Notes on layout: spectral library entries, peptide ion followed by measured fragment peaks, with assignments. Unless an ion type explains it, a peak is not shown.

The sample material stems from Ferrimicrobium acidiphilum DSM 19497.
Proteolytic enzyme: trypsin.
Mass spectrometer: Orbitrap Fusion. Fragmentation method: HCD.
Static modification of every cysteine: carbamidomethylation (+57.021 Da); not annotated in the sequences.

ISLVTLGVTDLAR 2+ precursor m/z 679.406
173.129 63 a(2)
175.120 28 y(1)
183.112 34 b(2)-H2O
201.124 117 b(2)
296.198 307 b(3)-H2O
300.194 46 internal SLV
314.208 118 b(3)
359.241 78 y(3)
474.271 47 y(4)
496.315 79 b(5)-H2O
575.318 112 y(5)
674.386 130 y(6)
731.408 786 y(7)
844.491 399 y(8)
945.540 999 y(9)
1044.606 324 y(10)
1157.686 95 y(11)
1244.724 114 y(12)
Match probability: 99%

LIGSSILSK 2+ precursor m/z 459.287
129.102 12 y(1)-H2O
199.181 583 a(2)
227.176 112 b(2)
234.146 52 y(2)
345.177 31 internal IGSS
347.230 75 y(3)
634.379 29 y(6)
673.387 33 y(7)-H2O
691.399 999 y(7)
804.481 139 y(8)
Match probability: 99%

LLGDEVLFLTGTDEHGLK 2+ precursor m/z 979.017
227.173 58 b(2)
317.218 86 y(3)
401.166 66 internal GDEV
454.276 60 y(4)
528.265 90 b(5)
583.317 91 y(5)
599.341 127 a(6)
627.335 364 b(6)
698.341 79 y(6)
740.416 207 b(7)
781.380 73 y(7)-H2O
799.394 101 y(7)
856.414 524 y(8)
865.930 191 y(16)²⁺
887.483 243 b(8)
957.461 776 y(9)
970.009 194 precursor-H2O²⁺
1000.570 106 b(9)
1052.533 76 y(10)-H2O
1070.547 685 y(10)
1199.593 71 y(11)-H2O
1217.612 999 y(11)
1312.681 63 y(12)-H2O
1330.695 771 y(12)
1429.761 177 y(13)
1730.859 104 y(16)
Match probability: 99%